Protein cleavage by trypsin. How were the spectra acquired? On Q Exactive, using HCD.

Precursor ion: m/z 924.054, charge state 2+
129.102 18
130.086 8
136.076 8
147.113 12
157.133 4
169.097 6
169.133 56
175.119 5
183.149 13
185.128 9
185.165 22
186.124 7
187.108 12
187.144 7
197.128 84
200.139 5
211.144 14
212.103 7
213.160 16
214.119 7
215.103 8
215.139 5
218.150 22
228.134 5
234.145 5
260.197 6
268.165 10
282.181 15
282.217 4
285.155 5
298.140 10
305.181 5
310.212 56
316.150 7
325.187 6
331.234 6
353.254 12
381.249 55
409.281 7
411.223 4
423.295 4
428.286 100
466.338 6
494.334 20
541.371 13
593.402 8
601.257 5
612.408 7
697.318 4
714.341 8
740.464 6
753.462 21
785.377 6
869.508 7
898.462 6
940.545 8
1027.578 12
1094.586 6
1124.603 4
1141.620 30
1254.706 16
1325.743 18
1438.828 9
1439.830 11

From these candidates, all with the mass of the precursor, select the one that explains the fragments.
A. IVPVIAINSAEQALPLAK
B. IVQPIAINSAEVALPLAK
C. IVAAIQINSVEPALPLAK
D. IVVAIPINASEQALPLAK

A, which is IVPVIAINSAEQALPLAK. The b and y ion matches total 18 for A, 7 for B, 7 for C and 13 for D.

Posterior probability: 99%
Explained peaks: {"129.102": "y_1-H2O", "130.086": "y_1-NH3", "147.113": "y_1", "157.133": "int. IA-CO", "169.133": "int. VP-CO", "183.149": "int. LP-CO", "185.128": "int. IA", "185.165": "a_2", "197.128": "int. VP", "200.139": "y_2-H2O", "211.144": "int. LP", "213.160": "b_2", "218.150": "y_2", "228.134": "int. IN", "282.181": "int. ALP", "282.217": "a_3", "310.212": "b_3", "331.234": "y_3", "381.249": "int. PVIA", "409.281": "b_4", "428.286": "y_4", "494.334": "int. PVIAI", "541.371": "y_5", "593.402": "b_6", "612.408": "y_6", "740.464": "y_7", "869.508": "y_8", "940.545": "y_9", "1027.578": "y_10", "1124.603": "y_11-NH3", "1141.620": "y_11", "1254.706": "y_12", "1325.743": "y_13", "1438.828": "y_14", "1439.830": "y_14 M+1"}